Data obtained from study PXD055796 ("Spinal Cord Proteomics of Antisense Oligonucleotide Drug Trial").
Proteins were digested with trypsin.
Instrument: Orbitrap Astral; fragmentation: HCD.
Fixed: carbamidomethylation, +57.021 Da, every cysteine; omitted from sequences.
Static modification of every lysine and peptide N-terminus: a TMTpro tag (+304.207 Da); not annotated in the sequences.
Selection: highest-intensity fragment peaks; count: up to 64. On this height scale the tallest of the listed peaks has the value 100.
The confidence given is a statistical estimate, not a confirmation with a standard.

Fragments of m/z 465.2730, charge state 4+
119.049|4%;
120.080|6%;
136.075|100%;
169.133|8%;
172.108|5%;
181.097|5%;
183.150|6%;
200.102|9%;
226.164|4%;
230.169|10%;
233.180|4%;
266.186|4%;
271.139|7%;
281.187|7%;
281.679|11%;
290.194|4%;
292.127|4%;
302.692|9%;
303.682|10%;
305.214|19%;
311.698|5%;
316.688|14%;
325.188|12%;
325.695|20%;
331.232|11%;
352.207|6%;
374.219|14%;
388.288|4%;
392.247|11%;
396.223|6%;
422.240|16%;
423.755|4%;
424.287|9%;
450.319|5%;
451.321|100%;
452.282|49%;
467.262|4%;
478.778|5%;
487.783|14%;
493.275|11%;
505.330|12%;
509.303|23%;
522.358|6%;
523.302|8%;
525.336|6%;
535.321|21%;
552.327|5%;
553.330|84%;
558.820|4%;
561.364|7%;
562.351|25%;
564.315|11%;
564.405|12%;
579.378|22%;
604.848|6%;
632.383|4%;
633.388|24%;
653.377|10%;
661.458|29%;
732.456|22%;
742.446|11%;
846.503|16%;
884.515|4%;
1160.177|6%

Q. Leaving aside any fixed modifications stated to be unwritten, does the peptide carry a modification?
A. Nope.

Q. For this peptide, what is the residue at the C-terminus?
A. Residue: lysine (K).

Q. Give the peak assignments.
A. 120.080 = F immonium | 136.075 = Y immonium | 172.108 = int. QA-CO | 200.102 = int. QA | 226.164 = y1++ | 271.139 = int. QAA | 281.679 = y2-NH3++ | 290.194 = y2++ | 292.127 = int. YQ | 305.214 = whole tag | 325.188 = int. PVQ | 396.223 = int. PVQA | 422.240 = int. PPVQ | 424.287 = a1 | 451.321 = y1 | 452.282 = b1 | 467.262 = int. PVQAA | 493.275 = int. PPVQA | 525.336 = a2 | 535.321 = b2-H2O | 553.330 = b2 | 561.364 = y2-H2O | 562.351 = y2-NH3 | 564.315 = int. PPVQAA | 579.378 = y2 | 604.848 = y8++ | 653.377 = y9++ | 742.446 = y3 | 846.503 = b5 | 884.515 = y5

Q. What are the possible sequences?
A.
* FTPPVQAAYQK, 99%

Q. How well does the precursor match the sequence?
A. That is an error of -0.9 ppm, since the calculated m/z is 465.2734.